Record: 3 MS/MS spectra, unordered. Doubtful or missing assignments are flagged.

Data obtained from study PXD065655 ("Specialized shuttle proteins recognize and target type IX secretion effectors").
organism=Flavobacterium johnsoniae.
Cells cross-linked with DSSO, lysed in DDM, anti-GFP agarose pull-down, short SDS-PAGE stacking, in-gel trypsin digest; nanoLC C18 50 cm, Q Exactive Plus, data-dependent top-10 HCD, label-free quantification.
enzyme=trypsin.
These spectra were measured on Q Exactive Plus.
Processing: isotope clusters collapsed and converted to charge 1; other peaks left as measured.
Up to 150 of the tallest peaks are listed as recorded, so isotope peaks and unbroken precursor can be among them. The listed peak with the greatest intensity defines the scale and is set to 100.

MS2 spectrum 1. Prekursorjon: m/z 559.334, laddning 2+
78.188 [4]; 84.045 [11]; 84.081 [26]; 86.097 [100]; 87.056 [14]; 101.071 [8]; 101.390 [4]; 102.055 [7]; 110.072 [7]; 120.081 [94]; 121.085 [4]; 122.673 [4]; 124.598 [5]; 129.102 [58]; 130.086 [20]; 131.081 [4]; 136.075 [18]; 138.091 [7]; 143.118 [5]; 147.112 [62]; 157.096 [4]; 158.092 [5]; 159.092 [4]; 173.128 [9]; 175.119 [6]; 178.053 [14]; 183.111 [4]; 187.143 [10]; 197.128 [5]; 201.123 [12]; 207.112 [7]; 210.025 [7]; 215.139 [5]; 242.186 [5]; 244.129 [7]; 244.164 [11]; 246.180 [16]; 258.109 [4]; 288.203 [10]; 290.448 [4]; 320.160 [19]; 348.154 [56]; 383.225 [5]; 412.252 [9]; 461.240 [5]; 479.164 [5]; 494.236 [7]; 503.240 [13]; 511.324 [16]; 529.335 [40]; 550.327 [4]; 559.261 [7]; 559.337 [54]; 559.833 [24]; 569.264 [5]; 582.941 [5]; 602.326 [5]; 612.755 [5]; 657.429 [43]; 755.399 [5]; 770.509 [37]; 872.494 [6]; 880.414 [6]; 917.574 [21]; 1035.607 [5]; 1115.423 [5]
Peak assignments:
y1 +K	147.112
y2 +V	246.180
y5 +PSV	529.335
y6 +K	657.429
y7 +I	770.509
y8 +F	917.574
b3 +[Formyl]-TAF	348.154
b4 +I	461.240
b8	872.494
y1-H2O	129.102
y1-NH3	130.086
y5-H2O	511.324
b7-H2O	755.399
a1	102.055
a3	320.160
parent-H2O 2+	550.327
parent 2+	559.337
int(IK)	242.186
int(PSVV)	383.225
int(KPSV)	412.252
K-NH3 immonium	84.081
L/I immonium	86.097
F immonium	120.081
F immonium iso1	121.085
Best hit: [Formyl]-TAFIKPSVVK
Certainty: 85%
Modified residues: formylation on the N-terminus | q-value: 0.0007 | Precursor neutral mass: 1116.653 Da

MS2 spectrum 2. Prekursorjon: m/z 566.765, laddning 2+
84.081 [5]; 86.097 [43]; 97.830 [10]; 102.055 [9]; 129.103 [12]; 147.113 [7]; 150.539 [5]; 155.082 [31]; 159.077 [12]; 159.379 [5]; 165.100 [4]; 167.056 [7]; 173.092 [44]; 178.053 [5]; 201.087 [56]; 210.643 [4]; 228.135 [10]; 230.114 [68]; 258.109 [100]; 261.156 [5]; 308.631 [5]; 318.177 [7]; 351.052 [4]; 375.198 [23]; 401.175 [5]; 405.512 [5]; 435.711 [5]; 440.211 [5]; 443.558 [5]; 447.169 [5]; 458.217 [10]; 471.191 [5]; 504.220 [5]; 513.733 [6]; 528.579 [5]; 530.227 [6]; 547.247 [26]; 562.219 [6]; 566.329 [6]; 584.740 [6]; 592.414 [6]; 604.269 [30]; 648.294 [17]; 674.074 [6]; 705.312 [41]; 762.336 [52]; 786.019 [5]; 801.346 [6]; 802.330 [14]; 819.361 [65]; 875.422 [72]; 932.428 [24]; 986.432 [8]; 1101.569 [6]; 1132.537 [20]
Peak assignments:
y1 +K	147.113
y3 +GG	261.156
y4 +G	318.177
y5 +G	375.198
y6 +D[Carbamidomethyl]	547.247
y7 +G	604.269
y8 +T	705.312
y9 +N	819.361
b2 +AE	201.087
y1-H2O	129.103
y9-H2O	801.346
y9-NH3	802.330
y9-H2O 2+	401.175
y10-NH3 2+	458.217
a2	173.092
int(TG)	159.077
int(LN)	228.135
K-NH3 immonium	84.081
L/I immonium	86.097
E immonium	102.055
Best hit: AELNTGD[Carbamidomethyl]GGGGK
Certainty: 75%
Precursor neutral mass: 1131.515 Da

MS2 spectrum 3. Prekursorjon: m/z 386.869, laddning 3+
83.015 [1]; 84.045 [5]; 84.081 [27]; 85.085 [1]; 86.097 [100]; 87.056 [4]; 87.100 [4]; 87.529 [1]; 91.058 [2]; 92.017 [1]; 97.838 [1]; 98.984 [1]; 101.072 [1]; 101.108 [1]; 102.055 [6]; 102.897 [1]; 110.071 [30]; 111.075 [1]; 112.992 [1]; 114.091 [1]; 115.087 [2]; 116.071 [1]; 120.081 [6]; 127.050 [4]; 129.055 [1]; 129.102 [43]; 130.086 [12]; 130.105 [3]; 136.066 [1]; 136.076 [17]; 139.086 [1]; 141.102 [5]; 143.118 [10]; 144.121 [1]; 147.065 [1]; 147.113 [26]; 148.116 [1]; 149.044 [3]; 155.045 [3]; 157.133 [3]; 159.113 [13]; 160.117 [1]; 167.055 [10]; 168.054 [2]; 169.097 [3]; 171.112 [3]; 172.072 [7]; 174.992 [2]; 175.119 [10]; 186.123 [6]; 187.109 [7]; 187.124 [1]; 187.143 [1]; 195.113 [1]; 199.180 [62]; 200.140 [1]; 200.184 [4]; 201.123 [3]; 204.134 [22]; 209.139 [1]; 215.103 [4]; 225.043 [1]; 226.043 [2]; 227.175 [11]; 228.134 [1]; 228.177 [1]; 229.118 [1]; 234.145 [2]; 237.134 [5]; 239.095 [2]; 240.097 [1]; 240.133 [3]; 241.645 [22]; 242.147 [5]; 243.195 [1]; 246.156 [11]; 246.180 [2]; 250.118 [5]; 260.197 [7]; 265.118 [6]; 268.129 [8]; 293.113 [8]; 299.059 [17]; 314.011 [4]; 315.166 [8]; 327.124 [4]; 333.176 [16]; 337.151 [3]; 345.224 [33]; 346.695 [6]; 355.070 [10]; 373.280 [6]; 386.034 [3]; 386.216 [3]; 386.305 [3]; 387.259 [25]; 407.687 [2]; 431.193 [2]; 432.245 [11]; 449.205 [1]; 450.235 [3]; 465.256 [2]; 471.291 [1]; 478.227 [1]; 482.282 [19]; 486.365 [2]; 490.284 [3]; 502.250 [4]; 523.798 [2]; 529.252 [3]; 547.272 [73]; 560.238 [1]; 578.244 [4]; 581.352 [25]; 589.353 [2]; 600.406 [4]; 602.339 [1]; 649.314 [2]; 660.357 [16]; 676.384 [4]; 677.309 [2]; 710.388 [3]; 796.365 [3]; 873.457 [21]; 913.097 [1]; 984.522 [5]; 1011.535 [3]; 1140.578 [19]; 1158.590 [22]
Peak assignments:
y1 +R	175.119
y2 +A	246.156
y3 +V	345.224
y4 +H	482.282
y4 2+	241.645
y5 +V	581.352
y6 +E	710.388
y7 +Y	873.457
b3 +[Formyl]-EKY	449.205
b4 +E	578.244
b5 +V	677.309
b6 2+ +H	407.687
y4-NH3	465.256
y6-H2O 2+	346.695
y8-NH3	984.522
b2-H2O	268.129
b3-H2O	431.193
b4-H2O	560.238
b6-H2O	796.365
a5	649.314
parent	1158.590
E-H2O immonium	84.045
K-NH3 immonium	84.081
K immonium	101.108
E immonium	102.055
H immonium	110.071
Y immonium	136.076
K-NH3 immonium iso1	85.085
H immonium iso1	111.075
y4 2+ iso1	242.147
Best hit: [Formyl]-EKYEVHVAR
Certainty: 50%
Alternatives: EK[Formyl]YEVHVAR (15%)
The site of the modification is ambiguous.
Precursor neutral mass: 1157.585 Da